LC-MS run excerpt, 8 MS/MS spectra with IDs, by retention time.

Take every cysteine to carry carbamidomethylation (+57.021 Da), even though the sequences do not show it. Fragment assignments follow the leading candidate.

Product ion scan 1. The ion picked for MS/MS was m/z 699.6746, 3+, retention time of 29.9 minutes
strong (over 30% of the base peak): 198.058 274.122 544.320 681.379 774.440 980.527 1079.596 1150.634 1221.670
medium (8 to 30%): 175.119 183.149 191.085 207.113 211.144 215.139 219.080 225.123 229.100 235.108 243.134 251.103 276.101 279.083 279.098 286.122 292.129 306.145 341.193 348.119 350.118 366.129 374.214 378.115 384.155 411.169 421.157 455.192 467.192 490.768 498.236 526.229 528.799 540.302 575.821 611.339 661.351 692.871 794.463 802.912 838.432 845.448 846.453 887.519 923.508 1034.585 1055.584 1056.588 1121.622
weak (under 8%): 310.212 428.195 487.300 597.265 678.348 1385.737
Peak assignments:
y(1): 175.119
y(3): 374.214
y(4): 487.300
y(5): 544.320
y(6): 681.379
y(6)++: 341.193
y(7): 794.463
y(8): 923.508
y(9): 980.527
y(9)++: 490.768
y(10): 1079.596
y(10)++: 540.302
y(11): 1150.634
y(11)++: 575.821
y(12): 1221.670
y(12)++: 611.339
y(13)++: 692.871
y(15)++: 802.912
y(16)++: 838.432
b(3): 274.122
b(4): 421.157
b(5)-CH4SO: 428.195
int(M[Oxidation]A-CO): 191.085
int(YA-CO): 207.113
int(EI-CO): 215.139
int(M[Oxidation]A): 219.080
int(EI-H2O): 225.123
int(YA): 235.108
int(EI): 243.134
int(M[Oxidation]AG): 276.101
int(MM[Oxidation]): 279.083
int(AGY): 292.129
int(YAA): 306.145
int(AMM[Oxidation]): 350.118
int(GYY): 384.155
int(AGYY): 455.192
Sequence: AAMM[Oxidation]AGYYAAVGEIHGLAQR at M+1
Probability correct: 0.95
Also possible: -
Theoretical neutral mass: 2094.9979 Da | Backbone bonds with an ion: 15 of 19 | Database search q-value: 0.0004

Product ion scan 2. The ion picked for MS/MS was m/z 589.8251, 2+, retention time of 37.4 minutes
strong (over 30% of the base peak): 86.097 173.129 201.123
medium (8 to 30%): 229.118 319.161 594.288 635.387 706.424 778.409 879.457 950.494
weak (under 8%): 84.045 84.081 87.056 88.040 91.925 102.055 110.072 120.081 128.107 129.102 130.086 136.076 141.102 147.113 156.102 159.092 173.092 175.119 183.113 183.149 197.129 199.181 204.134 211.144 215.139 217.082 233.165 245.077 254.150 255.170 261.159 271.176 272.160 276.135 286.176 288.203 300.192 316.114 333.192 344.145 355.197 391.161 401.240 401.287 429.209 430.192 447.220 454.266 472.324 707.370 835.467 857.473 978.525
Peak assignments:
y(1): 147.113
y(2): 204.134
y(3): 319.161
y(4): 447.220
y(5): 594.288
y(6): 707.370
y(7): 778.409
y(8): 879.457
y(9): 978.525
b(2): 201.123
b(3): 300.192
b(4): 401.240
y(1)-H2O: 129.102
y(1)-NH3: 130.086
y(4)-H2O: 429.209
y(4)-NH3: 430.192
b(2)-H2O: 183.113
b(5)-H2O: 454.266
a(2): 173.129
int(TA): 173.092
int(LF-CO): 233.165
int(VTA-H2O): 254.150
int(LF): 261.159
int(VTA): 272.160
int(FQ): 276.135
int(TAL): 286.176
int(FQN[Deamidated]): 391.161
immonium Q-NH3: 84.045
immonium K-NH3: 84.081
immonium L/I: 86.097
immonium F: 120.081
Sequence: SLVTALFQN[Deamidated]GK
Probability correct: 0.99
Also possible: -
Theoretical neutral mass: 1177.6343 Da | Precursor error: +1.2 ppm | Backbone bonds with an ion: 9 of 10 | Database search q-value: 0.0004

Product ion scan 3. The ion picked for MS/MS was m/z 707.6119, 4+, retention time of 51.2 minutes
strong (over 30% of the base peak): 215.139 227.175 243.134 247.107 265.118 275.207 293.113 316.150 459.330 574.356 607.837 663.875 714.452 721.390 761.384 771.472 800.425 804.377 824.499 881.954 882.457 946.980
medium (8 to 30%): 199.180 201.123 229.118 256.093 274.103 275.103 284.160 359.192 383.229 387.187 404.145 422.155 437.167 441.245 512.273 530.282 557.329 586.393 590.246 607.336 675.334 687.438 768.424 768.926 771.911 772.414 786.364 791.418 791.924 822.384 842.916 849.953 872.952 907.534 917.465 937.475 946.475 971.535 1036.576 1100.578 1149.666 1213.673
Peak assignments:
y(2): 275.207
y(4): 459.330
y(5): 574.356
y(6): 687.438
y(7): 824.499
y(8): 971.535
y(9): 1100.578
y(10)++: 607.336
y(11)++: 663.875
y(12)++: 721.390
y(13)++: 771.911
y(14)++: 800.425
y(15)++: 881.954
y(16)++: 946.475
b(2): 215.139
b(5): 530.282
b(7): 822.384
y(5)-NH3: 557.329
y(8)-CH4SO: 907.534
y(9)-CH4SO: 1036.576
y(10)-CH4SO: 1149.666
y(14)-CH4SO++: 768.424
y(14)-H2O++: 791.418
y(15)-CH4SO++: 849.953
y(15)-H2O++: 872.952
y(16)-H2O++: 937.475
b(3)-H2O: 284.160
b(4)-H2O: 383.229
b(5)-H2O: 512.273
b(6)-H2O: 675.334
b(7)-H2O: 804.377
b(8)-H2O: 917.465
int(IL-CO): 199.180
int(IS): 201.123
int(IL): 227.175
int(VE): 229.118
int(EL): 243.134
int(GTD-H2O): 256.093
int(EY-CO): 265.118
int(GTD): 274.103
int(EY-H2O): 275.103
int(EY): 293.113
int(SVE): 316.150
int(GTDI): 387.187
int(EYE-H2O): 404.145
int(EYE): 422.155
int(YGTD): 437.167
y(10)++ M+1: 607.837
y(14)-CH4SO++ M+1: 768.926
y(13)++ M+1: 772.414
y(14)-H2O++ M+1: 791.924
y(15)++ M+1: 882.457
y(16)++ M+1: 946.980
Sequence: TISVEYELEYGTDILEM[Oxidation]HIDAIKK at M+1
Probability correct: 0.99
Also possible: -
Theoretical neutral mass: 2825.4045 Da | Backbone bonds with an ion: 17 of 23 | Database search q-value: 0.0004

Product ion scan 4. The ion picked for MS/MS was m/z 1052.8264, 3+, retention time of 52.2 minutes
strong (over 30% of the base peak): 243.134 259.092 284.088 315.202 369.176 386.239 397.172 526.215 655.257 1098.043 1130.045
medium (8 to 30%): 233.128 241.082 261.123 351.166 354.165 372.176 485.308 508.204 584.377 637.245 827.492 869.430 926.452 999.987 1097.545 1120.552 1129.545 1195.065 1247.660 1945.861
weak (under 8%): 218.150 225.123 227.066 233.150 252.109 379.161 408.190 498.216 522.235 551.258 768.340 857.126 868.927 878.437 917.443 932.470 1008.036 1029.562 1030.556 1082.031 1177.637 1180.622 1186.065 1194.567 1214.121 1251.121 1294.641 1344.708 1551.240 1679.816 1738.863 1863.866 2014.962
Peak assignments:
y(2): 218.150
y(3): 315.202
y(4): 386.239
y(5): 485.308
y(6): 584.377
y(8): 827.492
y(10): 1029.562
y(12): 1247.660
y(22)++: 1186.065
b(2)-H2O: 227.066
b(3)-H2O: 284.088
b(4)-H2O: 397.172
b(5)-H2O: 526.215
b(6)-H2O: 655.257
b(7)-H2O: 768.340
int(LE-H2O): 225.123
int(PY-CO): 233.128
int(EE-H2O): 241.082
int(LE): 243.134
int(EE): 259.092
int(PY): 261.123
int(LEE-H2O): 354.165
int(LEE): 372.176
int(PYF): 408.190
int(PYFN): 522.235
Sequence: EN[Deamidated]GLEELEPYFNGPTSMAFSDKDVVAPAK
Probability correct: 0.90
Also possible: -
Theoretical neutral mass: 3155.4645 Da | Precursor error: -2.3 ppm | Backbone bonds with an ion: 9 of 28

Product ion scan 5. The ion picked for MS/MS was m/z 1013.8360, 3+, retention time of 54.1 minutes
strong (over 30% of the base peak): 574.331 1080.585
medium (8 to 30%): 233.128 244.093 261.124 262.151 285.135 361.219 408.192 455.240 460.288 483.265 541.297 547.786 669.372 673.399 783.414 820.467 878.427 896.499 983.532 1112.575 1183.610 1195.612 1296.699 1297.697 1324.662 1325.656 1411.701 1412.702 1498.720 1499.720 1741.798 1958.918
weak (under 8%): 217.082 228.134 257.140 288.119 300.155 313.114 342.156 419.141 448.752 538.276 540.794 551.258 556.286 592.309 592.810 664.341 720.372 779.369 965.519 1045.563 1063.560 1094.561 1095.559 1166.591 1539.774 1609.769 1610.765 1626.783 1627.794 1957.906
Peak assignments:
y(2): 262.151
y(3): 361.219
y(4): 460.288
y(5): 574.331
y(6): 673.399
y(7): 820.467
y(9): 1080.585
y(9)++: 540.794
y(10): 1195.612
y(11): 1324.662
y(13): 1498.720
y(15): 1741.798
b(2): 285.135
b(3): 342.156
b(4): 455.240
b(5): 556.286
b(6): 669.372
b(7): 783.414
b(8): 896.499
b(8)++: 448.752
b(9): 983.532
b(10): 1112.575
b(11): 1183.610
b(11)++: 592.309
b(12): 1296.699
b(14): 1539.774
b(18): 1957.906
y(9)-NH3: 1063.560
b(5)-H2O: 538.276
b(9)-H2O: 965.519
b(9)-H2O++: 483.265
b(10)-H2O: 1094.561
b(10)-H2O++: 547.786
b(11)-NH3: 1166.591
a(2): 257.140
int(SE): 217.082
int(LN): 228.134
int(PY-CO): 233.128
int(DQ): 244.093
int(PY): 261.124
int(SEA): 288.119
int(ALD): 300.155
int(PYF): 408.192
int(SSED): 419.141
int(PYFVNV): 720.372
y(9)++ M+1: 541.297
b(11)++ M+1: 592.810
b(10)-H2O M+1: 1095.559
b(12) M+1: 1297.697
y(11) M+1: 1325.656
y(13) M+1: 1499.720
b(18) M+1: 1958.918
Sequence: HFGLTLNLSEALDQSSEDPYFVNVVSR at M+2
Probability correct: 0.99
Also possible: -
Theoretical neutral mass: 3036.4829 Da | Backbone bonds with an ion: 21 of 26 | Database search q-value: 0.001

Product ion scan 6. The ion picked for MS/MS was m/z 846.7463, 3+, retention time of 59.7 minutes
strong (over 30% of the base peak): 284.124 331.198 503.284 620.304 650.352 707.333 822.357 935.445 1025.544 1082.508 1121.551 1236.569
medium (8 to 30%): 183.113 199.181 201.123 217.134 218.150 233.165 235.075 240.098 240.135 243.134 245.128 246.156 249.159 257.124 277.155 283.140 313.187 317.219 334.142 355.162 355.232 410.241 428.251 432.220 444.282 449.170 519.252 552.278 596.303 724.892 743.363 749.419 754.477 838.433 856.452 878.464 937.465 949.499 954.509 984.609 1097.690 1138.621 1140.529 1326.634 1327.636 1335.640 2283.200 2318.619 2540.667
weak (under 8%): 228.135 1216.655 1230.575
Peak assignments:
y(2): 246.156
y(4): 432.220
y(5): 519.252
y(6): 620.304
y(7): 707.333
y(8): 822.357
y(9): 935.445
y(10): 1082.508
y(12): 1326.634
b(2): 277.155
a(2): 249.159
int(DAP): 284.124
y(12) M+1: 1327.636
Sequence: YLEFVGDVTDAPFFIDSTSGEAR at M+2
Probability correct: 0.90
Also possible: -
Theoretical neutral mass: 2535.1805 Da | Backbone bonds with an ion: 10 of 22 | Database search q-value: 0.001

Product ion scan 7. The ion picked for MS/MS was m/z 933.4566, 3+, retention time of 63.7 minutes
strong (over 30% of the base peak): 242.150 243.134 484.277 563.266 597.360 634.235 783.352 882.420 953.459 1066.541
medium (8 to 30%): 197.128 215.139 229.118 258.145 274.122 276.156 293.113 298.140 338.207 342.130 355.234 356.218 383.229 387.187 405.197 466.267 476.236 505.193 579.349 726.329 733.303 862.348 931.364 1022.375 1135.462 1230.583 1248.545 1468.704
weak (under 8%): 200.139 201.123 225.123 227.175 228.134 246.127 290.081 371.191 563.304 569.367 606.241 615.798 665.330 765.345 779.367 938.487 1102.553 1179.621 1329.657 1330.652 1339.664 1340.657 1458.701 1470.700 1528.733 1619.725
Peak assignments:
y(2): 276.156
y(3): 405.197
y(4): 476.236
y(5): 563.266
y(6): 726.329
y(7): 783.352
y(8): 882.420
y(9): 953.459
y(10): 1066.541
y(11): 1179.621
y(12): 1339.664
y(13): 1468.704
b(2): 243.134
b(3): 356.218
b(4): 484.277
b(5): 597.360
b(8): 938.487
b(10): 1230.583
b(11): 1329.657
b(12): 1458.701
y(2)-H2O: 258.145
y(3)-H2O: 387.187
y(7)-H2O: 765.345
b(2)-H2O: 225.123
b(3)-H2O: 338.207
b(4)-H2O: 466.267
b(5)-H2O: 579.349
a(2): 215.139
a(5): 569.367
int(EV-CO): 201.123
int(IL): 227.175
int(AVG): 228.134
int(EV): 229.118
int(LQ): 242.150
int(CI-CO): 246.127
int(CI): 274.122
int(EC): 290.081
int(EY): 293.113
int(PDE): 342.130
int(ILQ): 355.234
int(PDEY): 505.193
int(PDEYE): 634.235
int(PDEYEV): 733.303
b(11) M+1: 1330.652
y(12) M+1: 1340.657
Sequence: EILQIPDEYEVECIIAVGYSAEEK at M+1
Probability correct: 0.99
Also possible: -
Theoretical neutral mass: 2796.3415 Da | Backbone bonds with an ion: 18 of 23 | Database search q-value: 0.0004

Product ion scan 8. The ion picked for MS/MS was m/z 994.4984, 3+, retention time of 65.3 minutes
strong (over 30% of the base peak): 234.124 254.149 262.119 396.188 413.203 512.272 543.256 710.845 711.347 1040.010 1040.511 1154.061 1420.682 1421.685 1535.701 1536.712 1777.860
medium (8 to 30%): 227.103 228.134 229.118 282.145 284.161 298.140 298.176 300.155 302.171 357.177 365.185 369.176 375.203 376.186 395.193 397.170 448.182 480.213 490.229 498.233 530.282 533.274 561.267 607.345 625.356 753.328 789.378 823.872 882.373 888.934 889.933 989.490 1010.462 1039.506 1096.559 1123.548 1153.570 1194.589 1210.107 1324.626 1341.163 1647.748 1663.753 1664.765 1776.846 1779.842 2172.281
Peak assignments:
y(3): 365.185
y(4): 480.213
y(6): 753.328
y(7): 882.373
y(8): 1010.462
y(9): 1123.548
y(10): 1194.589
y(12): 1420.682
y(12)++: 710.845
y(13): 1535.701
y(14): 1663.753
y(15): 1776.846
y(15)++: 888.934
y(18)++: 1039.506
y(20)++: 1153.570
y(21)++: 1210.107
b(3): 300.155
b(5): 561.267
b(7): 789.378
y(14)-NH3++: 823.872
b(3)-H2O: 282.145
b(4)-H2O: 396.188
b(4)-NH3: 397.170
b(5)-H2O: 543.256
a(5): 533.274
int(TTV-H2O): 284.161
int(PEA): 298.140
int(TTV): 302.171
int(LQD): 357.177
int(INF): 375.203
int(FID): 376.186
int(NFID): 490.229
y(12)++ M+1: 711.347
y(18)++ M+1: 1040.010
y(18)++ M+2: 1040.511
y(12) M+1: 1421.685
y(13) M+1: 1536.712
y(14) M+1: 1664.765
y(15) M+1: 1777.860
Sequence: EGINFIDITTVLQDPEALKECIDSMK at M+2
Probability correct: 0.99
Also possible: -
Theoretical neutral mass: 2978.4617 Da | Backbone bonds with an ion: 16 of 25 | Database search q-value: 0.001

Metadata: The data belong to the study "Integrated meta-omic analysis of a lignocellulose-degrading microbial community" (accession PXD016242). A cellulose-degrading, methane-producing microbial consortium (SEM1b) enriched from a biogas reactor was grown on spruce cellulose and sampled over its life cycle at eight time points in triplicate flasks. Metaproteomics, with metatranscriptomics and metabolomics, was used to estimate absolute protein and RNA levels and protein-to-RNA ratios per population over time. Recorded for this sample: organism: SEM1b microbial consortium (Ruminiclostridium thermocellum, Coprothermobacter proteolyticus, Methanothermobacter thermautotrophicus and others); material: cells from culture; medium: spruce cellulose medium; time: 13 h. Protease used: trypsin. Spectra were recorded on Q Exactive using HCD fragmentation.